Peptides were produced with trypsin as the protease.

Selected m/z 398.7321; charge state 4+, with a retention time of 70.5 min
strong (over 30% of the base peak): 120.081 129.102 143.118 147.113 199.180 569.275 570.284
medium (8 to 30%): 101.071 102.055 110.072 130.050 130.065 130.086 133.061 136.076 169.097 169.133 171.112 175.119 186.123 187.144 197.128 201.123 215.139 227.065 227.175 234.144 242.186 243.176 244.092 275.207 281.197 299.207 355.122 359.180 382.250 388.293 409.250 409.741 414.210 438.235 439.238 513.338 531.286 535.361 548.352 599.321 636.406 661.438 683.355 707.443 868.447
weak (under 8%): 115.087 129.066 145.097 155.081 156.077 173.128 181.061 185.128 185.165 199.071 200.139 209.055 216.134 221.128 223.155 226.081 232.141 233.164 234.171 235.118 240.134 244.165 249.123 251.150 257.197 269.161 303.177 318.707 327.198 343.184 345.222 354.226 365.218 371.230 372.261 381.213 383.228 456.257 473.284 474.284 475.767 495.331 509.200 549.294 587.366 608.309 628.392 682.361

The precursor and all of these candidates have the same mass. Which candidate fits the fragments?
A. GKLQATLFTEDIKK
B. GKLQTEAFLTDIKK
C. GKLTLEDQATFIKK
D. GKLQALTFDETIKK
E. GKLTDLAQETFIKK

C fits best. Looking at matched b and y ions, we get 5 for A, 6 for B, 12 for C, 5 for D and 9 for E.

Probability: 0.99
Peak identities: Imm-Q 101.071 | Imm-E 102.055 | Imm-F 120.081 | y1-H2O 129.102 | y1-NH3 130.086 | y1 147.113 | b2-NH3 169.097 | b2 186.123 | y2-H2O 257.197 | y2 275.207 | b3-H2O 281.197 | b3 299.207 | y5^2 318.707 | y6-H2O^2 345.222 | y6^2 354.226 | b4-NH3 383.228 | y3 388.293 | y7-H2O^2 409.250 | y7-NH3^2 409.741 | y8^2 475.767 | b5-H2O 495.331 | b5 513.338 | y9-H2O^2 531.286 | y4 535.361 | y5 636.406 | y6 707.443 | b8-NH3 868.447
Further peaks fit a co-eluting peptide: IIMGFSK (2+, m/z 398.23): b2 227.175 | y2 234.144 | y3 381.213 | y4 438.235 | y5 569.275 | y6 682.361